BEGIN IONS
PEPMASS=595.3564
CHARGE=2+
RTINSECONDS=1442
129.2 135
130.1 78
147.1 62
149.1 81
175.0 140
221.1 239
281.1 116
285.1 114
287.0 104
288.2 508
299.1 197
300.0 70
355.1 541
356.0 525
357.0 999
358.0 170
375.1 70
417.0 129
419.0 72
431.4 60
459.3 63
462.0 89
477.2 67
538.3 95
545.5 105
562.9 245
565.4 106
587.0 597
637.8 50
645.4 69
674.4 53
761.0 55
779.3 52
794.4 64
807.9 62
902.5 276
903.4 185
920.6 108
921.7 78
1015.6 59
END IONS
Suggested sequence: LRFVEKEIR
Posterior probability: 0.99
Cleavages seen: 5 of 8
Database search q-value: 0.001
From protein: V-type proton ATPase 116 kDa subunit a 1 (Atp6v0a1, Q9Z1G4)
Protein's organism: Mus musculus
Precursor neutral mass: 1188.698 Da
Marked peaks: y2 = 288.2 | b7 = 902.5 | b7 M+1 = 903.4 | y1 = 175.0 | y3 or b3 = 417.0 | y7 = 920.6 | y4 = 545.5 | y7 M+1 = 921.7 | b5 = 645.4 | b8 = 1015.6 | y5 = 674.4

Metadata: Material from Mus musculus was analysed. The sample: strain: Swiss; material: brain synaptic membrane fraction; time: postnatal day 15; extract: immunoprecipitation, on-bead tryptic digest. Digestion: trypsin. The mass spectrometer used was Orbitrap Fusion Lumos, with HCD as the fragmentation method. Expect fragment mass errors of up to 0.5 m/z.